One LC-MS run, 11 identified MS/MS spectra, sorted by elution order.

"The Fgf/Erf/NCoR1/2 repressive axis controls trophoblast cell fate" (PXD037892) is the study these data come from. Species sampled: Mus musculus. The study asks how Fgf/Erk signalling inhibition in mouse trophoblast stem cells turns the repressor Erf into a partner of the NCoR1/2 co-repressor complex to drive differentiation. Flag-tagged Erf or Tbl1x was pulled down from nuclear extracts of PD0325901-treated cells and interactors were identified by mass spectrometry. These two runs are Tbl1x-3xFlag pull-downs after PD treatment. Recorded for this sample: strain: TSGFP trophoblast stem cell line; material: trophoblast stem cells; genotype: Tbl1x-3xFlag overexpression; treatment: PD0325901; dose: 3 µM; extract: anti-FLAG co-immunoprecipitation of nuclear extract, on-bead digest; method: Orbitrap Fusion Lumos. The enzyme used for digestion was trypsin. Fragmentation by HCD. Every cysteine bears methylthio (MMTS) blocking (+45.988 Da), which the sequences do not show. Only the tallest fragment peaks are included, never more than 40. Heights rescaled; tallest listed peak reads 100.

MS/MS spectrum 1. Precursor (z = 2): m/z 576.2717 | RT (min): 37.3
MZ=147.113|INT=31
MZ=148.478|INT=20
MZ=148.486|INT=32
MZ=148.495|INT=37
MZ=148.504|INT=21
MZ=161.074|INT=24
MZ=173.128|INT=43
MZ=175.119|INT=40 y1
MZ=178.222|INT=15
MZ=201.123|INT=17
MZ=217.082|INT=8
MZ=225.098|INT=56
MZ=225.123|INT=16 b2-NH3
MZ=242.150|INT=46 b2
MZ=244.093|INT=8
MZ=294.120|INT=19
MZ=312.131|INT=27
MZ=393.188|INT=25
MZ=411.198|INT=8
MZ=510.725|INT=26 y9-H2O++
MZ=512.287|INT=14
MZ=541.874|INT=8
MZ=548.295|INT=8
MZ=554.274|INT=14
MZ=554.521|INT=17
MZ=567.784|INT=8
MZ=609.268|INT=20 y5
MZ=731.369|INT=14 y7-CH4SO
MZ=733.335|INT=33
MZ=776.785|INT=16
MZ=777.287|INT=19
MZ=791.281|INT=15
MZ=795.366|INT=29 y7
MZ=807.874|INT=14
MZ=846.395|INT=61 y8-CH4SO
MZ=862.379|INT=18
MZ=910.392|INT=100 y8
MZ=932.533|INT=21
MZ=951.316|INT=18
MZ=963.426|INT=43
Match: LQDSVM[+15.9949]EASR
How sure: 90%
PTMs: oxidation on M6

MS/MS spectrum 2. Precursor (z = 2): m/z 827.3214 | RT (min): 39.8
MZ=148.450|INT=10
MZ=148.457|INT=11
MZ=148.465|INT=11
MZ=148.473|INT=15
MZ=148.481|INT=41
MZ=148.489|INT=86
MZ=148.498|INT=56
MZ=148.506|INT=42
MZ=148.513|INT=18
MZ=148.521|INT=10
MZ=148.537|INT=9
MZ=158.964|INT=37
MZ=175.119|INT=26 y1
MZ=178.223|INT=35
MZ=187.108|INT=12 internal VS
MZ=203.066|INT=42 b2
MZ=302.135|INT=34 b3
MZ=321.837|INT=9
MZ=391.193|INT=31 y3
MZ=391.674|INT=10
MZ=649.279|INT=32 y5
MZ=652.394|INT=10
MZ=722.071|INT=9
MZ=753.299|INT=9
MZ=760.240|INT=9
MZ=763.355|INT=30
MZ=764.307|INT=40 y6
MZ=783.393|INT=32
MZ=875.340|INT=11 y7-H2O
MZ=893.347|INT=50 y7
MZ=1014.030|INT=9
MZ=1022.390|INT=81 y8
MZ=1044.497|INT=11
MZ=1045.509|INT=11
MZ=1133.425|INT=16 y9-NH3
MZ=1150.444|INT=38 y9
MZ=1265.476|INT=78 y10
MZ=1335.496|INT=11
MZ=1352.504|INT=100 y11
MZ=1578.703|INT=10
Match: SDVSDQEEDEESER
How sure: 99%
PTMs: none

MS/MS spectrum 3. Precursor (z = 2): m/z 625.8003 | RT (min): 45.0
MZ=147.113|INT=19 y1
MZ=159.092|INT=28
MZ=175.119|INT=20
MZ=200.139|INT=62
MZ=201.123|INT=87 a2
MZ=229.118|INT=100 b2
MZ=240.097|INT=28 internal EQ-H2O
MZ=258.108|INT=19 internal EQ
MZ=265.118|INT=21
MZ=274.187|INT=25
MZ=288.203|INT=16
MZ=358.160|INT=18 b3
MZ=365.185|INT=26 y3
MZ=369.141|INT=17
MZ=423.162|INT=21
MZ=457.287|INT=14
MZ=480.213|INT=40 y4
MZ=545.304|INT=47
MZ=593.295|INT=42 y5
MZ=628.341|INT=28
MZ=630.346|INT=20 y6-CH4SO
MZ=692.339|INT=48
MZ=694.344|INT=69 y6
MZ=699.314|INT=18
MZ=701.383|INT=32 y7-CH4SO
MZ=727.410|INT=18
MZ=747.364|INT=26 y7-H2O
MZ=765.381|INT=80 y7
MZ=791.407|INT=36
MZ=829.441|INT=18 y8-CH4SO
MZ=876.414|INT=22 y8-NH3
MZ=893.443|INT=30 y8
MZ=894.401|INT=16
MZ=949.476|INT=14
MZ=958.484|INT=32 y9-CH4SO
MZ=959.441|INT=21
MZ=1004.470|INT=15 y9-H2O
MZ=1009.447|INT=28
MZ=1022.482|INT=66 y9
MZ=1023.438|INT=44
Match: VEEQATLDAM[+15.9949]K
How sure: 99%
PTMs: oxidation on M10

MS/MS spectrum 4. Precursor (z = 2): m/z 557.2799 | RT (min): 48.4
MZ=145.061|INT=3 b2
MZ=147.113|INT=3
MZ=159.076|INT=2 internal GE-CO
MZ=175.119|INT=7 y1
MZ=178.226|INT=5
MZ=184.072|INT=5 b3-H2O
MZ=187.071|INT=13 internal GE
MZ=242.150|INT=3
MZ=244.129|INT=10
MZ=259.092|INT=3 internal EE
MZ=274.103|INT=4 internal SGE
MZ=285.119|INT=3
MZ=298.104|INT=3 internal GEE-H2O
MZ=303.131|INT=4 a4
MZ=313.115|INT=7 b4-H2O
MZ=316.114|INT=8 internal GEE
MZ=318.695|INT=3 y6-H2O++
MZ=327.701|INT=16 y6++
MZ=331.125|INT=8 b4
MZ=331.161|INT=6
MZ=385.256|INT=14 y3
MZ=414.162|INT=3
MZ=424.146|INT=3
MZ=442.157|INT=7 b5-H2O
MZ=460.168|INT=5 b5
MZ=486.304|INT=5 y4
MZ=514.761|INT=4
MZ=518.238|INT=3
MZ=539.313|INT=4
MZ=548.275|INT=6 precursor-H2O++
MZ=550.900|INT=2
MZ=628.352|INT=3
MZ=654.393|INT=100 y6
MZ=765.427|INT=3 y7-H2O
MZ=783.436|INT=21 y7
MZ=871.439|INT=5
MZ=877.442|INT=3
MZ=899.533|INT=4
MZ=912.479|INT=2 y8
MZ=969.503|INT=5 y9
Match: GSGEEPATPLR
How sure: 99%
PTMs: none

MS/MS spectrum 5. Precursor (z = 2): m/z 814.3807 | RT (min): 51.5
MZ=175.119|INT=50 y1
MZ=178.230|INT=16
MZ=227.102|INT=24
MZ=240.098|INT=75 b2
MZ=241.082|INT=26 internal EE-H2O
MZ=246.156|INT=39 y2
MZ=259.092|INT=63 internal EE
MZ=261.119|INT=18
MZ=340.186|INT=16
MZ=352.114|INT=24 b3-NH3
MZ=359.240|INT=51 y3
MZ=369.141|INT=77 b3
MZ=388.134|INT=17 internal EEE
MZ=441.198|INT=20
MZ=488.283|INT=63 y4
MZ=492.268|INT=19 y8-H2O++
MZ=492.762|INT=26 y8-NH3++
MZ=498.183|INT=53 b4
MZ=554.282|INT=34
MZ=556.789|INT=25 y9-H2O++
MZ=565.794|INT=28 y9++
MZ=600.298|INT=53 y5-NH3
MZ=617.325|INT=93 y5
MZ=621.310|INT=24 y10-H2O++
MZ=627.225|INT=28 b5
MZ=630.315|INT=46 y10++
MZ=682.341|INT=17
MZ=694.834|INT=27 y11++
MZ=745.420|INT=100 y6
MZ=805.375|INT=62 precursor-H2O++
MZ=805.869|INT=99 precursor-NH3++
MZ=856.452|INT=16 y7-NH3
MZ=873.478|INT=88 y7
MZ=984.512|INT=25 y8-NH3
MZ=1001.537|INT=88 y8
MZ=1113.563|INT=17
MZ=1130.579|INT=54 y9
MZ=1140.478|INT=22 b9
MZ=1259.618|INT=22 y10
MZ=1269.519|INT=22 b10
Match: [-17.0265]-QQEEEQQKEELAR
How sure: 99%
PTMs: cyclisation to pyroglutamate on the N-terminus

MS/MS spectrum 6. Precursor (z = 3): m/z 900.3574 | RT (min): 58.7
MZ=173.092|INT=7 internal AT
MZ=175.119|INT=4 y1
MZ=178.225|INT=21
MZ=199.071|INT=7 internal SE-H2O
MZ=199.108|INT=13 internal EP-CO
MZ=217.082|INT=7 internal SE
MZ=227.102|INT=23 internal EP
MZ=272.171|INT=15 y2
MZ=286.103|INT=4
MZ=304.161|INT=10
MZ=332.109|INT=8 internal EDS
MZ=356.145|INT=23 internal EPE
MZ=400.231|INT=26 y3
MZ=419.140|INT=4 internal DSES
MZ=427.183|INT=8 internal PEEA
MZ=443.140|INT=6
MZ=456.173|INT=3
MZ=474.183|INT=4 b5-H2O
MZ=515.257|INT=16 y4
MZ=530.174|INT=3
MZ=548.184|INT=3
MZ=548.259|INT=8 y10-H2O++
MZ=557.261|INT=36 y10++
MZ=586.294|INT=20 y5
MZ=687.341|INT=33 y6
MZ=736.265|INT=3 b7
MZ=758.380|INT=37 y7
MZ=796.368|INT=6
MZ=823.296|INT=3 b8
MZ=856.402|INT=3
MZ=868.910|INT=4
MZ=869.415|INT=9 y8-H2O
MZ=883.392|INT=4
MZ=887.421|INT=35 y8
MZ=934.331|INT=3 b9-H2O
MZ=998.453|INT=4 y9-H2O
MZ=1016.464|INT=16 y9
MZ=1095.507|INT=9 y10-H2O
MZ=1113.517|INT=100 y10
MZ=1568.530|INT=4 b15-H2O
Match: SSSTEEDSESSEDSEPEEATADQPR
How sure: 99%
PTMs: none

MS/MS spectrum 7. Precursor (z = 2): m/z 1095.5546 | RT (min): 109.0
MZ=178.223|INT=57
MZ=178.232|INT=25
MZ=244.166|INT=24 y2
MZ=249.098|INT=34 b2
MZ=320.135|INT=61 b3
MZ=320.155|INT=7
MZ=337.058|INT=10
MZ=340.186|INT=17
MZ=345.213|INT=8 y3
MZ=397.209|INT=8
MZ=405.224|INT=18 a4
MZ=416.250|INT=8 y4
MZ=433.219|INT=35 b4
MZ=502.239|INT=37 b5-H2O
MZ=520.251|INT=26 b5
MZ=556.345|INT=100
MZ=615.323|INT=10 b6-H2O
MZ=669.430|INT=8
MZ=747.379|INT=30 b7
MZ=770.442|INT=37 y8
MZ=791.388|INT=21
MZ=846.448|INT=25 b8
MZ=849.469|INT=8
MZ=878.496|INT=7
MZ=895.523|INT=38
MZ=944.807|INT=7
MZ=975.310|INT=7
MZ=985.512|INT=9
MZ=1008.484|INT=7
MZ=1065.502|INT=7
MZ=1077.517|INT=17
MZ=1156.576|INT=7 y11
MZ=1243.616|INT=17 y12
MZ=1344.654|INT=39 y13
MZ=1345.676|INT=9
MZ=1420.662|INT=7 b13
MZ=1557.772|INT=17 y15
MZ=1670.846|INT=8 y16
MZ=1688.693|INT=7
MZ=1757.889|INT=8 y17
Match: [-17.0265]-QHALSLNVTSEQEPSAVATPK
How sure: 99%
PTMs: cyclisation to pyroglutamate on the N-terminus

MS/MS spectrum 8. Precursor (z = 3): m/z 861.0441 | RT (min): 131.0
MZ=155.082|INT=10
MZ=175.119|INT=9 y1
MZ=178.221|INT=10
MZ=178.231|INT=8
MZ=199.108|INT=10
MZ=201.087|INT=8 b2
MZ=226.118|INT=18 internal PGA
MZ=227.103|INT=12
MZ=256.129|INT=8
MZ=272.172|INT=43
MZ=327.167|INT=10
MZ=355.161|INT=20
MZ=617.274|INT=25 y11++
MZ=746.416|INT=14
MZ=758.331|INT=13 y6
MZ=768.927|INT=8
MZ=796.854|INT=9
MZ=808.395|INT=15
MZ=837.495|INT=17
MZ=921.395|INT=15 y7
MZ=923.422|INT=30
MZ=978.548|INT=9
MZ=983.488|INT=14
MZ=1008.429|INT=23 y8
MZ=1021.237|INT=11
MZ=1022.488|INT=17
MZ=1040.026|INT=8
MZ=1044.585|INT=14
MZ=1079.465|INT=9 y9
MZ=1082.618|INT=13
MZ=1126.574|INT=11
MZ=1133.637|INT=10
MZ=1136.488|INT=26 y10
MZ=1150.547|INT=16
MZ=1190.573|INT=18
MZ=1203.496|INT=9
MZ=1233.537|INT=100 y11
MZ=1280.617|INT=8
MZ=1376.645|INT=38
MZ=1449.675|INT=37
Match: AEEETQGTSQSSLPGASYCYTGIR
How sure: 90%
PTMs: only the fixed ones

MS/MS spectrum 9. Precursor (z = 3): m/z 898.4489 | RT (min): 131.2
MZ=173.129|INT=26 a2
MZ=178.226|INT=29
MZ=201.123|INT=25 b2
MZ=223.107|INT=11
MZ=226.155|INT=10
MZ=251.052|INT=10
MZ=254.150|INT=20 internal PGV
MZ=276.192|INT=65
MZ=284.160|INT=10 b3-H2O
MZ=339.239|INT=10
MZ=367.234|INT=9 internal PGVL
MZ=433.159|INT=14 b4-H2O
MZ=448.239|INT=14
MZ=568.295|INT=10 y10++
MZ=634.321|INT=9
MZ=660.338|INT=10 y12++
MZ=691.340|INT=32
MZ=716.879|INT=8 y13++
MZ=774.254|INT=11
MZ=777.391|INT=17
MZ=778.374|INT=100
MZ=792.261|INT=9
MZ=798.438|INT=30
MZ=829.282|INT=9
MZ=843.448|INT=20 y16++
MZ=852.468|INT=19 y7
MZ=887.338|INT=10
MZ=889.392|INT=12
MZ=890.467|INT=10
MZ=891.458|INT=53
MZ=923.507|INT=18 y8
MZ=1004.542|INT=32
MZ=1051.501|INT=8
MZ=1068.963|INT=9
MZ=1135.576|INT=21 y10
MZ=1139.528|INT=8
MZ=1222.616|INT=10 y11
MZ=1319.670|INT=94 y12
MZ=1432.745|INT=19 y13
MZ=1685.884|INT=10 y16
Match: TVTCVTVEEPGVLPSPDAPQITTHR
How sure: 90%
PTMs: only the fixed ones

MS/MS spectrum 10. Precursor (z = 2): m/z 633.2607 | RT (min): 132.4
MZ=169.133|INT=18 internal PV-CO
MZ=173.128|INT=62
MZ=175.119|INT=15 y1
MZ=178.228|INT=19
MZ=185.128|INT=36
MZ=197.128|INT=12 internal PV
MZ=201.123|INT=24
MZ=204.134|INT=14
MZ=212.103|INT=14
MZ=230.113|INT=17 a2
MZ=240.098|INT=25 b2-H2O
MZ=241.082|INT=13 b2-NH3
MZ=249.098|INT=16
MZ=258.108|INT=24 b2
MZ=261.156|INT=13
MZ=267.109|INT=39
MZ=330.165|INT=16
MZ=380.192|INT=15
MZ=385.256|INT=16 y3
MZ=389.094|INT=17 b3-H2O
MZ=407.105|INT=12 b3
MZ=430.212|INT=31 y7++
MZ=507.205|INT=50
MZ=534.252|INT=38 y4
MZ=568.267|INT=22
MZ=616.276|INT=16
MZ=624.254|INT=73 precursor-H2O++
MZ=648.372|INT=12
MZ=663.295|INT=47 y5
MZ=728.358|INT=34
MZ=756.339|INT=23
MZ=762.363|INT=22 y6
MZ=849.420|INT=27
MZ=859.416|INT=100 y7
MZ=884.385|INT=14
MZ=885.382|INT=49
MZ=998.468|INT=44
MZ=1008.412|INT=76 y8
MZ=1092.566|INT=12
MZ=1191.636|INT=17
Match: QECPVECPLR
How sure: 99%
PTMs: only the fixed ones

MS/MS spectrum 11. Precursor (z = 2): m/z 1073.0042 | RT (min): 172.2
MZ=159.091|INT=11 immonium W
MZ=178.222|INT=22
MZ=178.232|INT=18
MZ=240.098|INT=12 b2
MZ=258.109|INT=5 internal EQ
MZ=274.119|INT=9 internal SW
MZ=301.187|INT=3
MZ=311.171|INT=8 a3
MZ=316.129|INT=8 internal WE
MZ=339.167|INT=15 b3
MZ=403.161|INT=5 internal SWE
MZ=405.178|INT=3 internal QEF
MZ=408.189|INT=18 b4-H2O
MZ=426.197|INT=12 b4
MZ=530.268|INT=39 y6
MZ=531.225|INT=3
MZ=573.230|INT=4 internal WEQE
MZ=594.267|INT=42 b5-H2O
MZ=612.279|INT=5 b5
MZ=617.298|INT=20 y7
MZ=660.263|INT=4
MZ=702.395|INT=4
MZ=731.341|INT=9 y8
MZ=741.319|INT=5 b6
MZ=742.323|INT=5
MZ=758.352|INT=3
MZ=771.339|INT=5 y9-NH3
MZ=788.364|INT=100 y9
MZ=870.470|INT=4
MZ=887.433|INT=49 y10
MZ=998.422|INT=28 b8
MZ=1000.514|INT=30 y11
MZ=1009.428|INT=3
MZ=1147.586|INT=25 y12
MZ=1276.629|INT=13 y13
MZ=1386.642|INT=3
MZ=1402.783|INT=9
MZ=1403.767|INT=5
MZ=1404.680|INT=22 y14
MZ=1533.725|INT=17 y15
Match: [-17.0265]-QQVSWEQEFLVGNSPGGSGR
How sure: 99%
PTMs: cyclisation to pyroglutamate on the N-terminus